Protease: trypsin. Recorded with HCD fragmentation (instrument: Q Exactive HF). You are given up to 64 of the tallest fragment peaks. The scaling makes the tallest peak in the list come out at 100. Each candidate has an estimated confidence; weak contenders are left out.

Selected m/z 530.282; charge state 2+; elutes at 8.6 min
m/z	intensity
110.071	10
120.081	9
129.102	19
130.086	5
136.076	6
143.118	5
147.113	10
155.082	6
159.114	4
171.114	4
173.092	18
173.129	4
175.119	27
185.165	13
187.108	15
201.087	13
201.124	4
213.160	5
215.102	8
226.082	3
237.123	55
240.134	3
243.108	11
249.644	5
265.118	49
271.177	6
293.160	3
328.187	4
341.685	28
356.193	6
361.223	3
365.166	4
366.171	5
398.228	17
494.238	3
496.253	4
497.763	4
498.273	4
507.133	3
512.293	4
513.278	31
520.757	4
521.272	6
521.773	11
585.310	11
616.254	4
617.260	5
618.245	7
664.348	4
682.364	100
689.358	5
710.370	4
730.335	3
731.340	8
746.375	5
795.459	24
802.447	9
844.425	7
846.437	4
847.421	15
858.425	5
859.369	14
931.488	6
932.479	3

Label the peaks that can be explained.
682.364 y6 | 237.123 a2 | 265.118 b2 | 341.685 y6++ | 175.119 y1 | 398.228 y7++ | 187.108 internal-VS | 585.310 y5 | 521.773 parent-NH3++ | 110.071 immonium H | 136.076 immonium Y | 249.644 y4++ | 498.273 y4 | 664.348 y6-H2O | 159.114 internal-VS-CO | 361.223 y3 | 293.160 y5++

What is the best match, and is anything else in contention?
TYLPSHVSR
Estimated probability: 99%

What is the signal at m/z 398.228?
What appears at m/z 398.228 is y7++, namely the last 7 residues (LPSHVSR), charge 2+.